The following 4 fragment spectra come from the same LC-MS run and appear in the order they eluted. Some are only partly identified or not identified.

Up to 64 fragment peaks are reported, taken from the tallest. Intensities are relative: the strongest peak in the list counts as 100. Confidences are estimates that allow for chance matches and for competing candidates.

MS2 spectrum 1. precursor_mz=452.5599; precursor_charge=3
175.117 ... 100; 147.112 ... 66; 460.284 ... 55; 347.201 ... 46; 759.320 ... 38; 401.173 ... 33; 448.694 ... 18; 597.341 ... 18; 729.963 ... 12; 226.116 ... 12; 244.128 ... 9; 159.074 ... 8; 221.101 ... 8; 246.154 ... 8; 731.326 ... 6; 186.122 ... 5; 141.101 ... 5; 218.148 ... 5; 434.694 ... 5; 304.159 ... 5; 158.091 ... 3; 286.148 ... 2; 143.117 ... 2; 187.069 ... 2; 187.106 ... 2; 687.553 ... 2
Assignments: y1-NH3 (158.091), y1 (175.117), y2 (246.154), b2 (286.148), y3 (347.201), b3 (401.173), b7^2 (448.694), y4 (460.284), y5 (597.341), a6 (731.326), b6 (759.320)
Match: REN[Deamidated]TQQ[Deamidated]HITAR (about even, 50%); REN[Deamidated]TQ[Deamidated]QHITAR (about even, 45%)
The peaks do not settle the modification site.
Source protein: Cathepsin G (CTSG, P08311); Species: Homo sapiens

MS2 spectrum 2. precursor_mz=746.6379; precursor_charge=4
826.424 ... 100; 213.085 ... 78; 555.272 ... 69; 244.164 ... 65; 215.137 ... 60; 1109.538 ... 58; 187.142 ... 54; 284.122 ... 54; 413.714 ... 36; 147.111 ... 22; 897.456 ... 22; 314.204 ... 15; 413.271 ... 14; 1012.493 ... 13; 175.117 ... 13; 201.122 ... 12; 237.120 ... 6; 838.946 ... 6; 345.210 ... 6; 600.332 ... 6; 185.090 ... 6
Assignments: none
Match: no confident match

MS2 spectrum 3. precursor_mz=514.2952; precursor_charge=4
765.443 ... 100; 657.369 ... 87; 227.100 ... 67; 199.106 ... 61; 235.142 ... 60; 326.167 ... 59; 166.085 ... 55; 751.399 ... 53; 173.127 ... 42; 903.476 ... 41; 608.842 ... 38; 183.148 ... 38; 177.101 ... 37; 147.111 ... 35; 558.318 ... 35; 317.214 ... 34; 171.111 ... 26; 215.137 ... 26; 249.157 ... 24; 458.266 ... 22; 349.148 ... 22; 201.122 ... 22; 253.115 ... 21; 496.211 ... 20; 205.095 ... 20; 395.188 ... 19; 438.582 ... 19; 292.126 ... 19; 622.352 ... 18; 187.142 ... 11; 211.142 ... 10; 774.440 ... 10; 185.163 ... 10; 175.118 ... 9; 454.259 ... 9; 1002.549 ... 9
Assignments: y1 (147.111), b2-NH3 (211.142), y3 (317.214), y12^3 (438.582), y10^2 (558.318), y11^2 (608.842), b6-NH3 (622.352), y12^2 (657.369), y14^2 (751.399), y7 (774.440), y8 (903.476), y9 (1002.549)
Match: KVPQVSTPTLVEVSRN[Deamidated]LGK via the M+1 peak (about even, 50%); KVPQ[Deamidated]VSTPTLVEVSRN[Deamidated]LGK (less likely, 35%)
The extra dalton could be deamidation or an isotope peak.
Source protein: Albumin (ALB, P02768); Species: Homo sapiens

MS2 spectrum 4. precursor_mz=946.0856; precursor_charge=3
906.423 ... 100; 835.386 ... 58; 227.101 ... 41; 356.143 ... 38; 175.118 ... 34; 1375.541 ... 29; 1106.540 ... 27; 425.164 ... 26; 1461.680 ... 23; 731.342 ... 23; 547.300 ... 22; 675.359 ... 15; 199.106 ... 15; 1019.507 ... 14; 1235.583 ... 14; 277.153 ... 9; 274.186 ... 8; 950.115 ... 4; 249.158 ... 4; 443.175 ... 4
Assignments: y1 (175.118), int EP-CO (199.106), int EP (227.101), a2 (249.158), y2 (274.186), b2 (277.153), int EPE (356.143), int PEQ[Deamidated]S (443.175), y4 (547.300), y5 (675.359), y12^2 (731.342), y6 (835.386), y7 (906.423), y8 (1019.507), y9 (1106.540), y10 (1235.583), y12 (1461.680)
Match: YLLFC[Carbamidomethyl]M[Oxidation]ENSAEPEQ[Deamidated]SLAC[Carbamidomethyl]QC[Carbamidomethyl]LVR via the M+1 peak (about even, 50%); YLLFC[Carbamidomethyl]M[Oxidation]EN[Deamidated]SAEPEQ[Deamidated]SLAC[Carbamidomethyl]QC[Carbamidomethyl]LVR (less likely, 35%)
The extra dalton could be deamidation or an isotope peak.
Source protein: Beta-lactoglobulin (LGB, P02754); Species: Bos taurus

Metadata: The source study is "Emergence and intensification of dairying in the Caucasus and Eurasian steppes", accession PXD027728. Species sampled: Homo sapiens. Sample conditions: material: dental calculus. The protein sample was treated with trypsin for digestion. The spectra were recorded on Q Exactive.